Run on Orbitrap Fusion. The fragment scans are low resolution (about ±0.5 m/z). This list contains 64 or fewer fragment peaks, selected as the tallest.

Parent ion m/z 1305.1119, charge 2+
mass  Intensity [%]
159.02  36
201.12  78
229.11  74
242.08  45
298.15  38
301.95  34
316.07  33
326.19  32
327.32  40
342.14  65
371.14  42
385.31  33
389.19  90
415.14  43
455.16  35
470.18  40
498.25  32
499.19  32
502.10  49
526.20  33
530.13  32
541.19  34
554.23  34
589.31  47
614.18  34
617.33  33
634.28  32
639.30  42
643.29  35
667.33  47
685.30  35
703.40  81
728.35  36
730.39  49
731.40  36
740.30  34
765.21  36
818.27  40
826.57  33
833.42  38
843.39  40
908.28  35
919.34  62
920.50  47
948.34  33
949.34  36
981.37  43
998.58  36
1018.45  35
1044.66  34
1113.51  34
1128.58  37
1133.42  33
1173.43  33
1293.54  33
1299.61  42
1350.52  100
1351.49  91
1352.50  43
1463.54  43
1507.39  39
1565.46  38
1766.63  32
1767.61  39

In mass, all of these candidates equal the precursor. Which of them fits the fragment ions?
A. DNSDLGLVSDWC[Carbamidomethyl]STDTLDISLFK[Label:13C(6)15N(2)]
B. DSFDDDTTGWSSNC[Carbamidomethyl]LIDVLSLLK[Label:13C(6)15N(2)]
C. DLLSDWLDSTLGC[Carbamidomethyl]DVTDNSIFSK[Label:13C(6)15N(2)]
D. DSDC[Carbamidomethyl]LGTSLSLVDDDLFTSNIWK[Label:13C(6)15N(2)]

C (DLLSDWLDSTLGC[Carbamidomethyl]DVTDNSIFSK[Label:13C(6)15N(2)]). Number of matched b and y ions: 7 for A, 1 for B, 18 for C and 3 for D.

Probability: 99%
Explained peaks: 1350.52: y12 | 1351.49: y12 M+1 | 389.19: y3 | 703.40: y6 | 201.12: a2 | 229.11: b2 | 342.14: b3 | 919.34: y8 | 730.39: b6 | 589.31: y5 | 920.50: y8 M+1 | 242.08: y2 | 1463.54: y13 | 843.39: b7 | 818.27: y7 | 1767.61: y16 M+1 | 159.02: immonium W | 1018.45: y9 | 826.57: y15++ | 526.20: b5-H2O | 1293.54: y11 | 1133.42: y10 | 1766.63: y16